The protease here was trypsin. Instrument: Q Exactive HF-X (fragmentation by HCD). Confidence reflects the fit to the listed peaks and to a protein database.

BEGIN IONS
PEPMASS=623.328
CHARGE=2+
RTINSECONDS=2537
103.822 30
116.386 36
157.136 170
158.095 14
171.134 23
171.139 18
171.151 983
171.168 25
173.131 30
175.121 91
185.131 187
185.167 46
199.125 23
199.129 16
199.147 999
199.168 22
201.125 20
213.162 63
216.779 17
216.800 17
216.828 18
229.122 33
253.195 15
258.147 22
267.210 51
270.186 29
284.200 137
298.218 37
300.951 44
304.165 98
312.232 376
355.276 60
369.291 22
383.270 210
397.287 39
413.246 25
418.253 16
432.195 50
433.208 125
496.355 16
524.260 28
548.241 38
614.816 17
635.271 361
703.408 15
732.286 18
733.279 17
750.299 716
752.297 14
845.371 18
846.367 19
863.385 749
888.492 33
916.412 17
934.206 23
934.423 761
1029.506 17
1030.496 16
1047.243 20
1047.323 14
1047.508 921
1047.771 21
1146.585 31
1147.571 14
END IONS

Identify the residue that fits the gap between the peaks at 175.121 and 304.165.
Peak-to-peak difference 129.044; matches glutamate (E), residue mass 129.043.

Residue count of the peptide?
It contains 11 residues.

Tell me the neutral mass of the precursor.
In daltons, 1244.641, from (m/z − 1.00728) × 2.

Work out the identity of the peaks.
b2 = 199.147, a2 = 171.151, y9 = 1047.508, y8 = 934.423, y7 = 863.385, y6 = 750.299, b3 = 312.232, y5 = 635.271, b4 = 383.270, int(LA) = 185.131, int(LA-CO) = 157.136, int(VLA) = 284.200, y3 = 433.208, y2 = 304.165, y1 = 175.121, int(VL) = 213.162, a4 = 355.276, y7++ = 432.195, int(VL-CO) = 185.167, int(VLAI) = 397.287, y4 = 548.241, int(LAI) = 298.218, int(ID) = 229.122, y10 = 1146.585, y9++ = 524.260, int(LAID) = 413.246, int(ID-CO) = 201.125, y7-H2O M+1 = 846.367, y7-H2O = 845.371, y6-H2O = 732.286, y6-NH3 = 733.279, precursor-NH3++ = 614.816, y8-H2O = 916.412, y9-H2O = 1029.506, b5 = 496.355, y1-NH3 = 158.095

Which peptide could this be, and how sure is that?
VVLAIDSDEER
Probability: 0.99
Also possible: none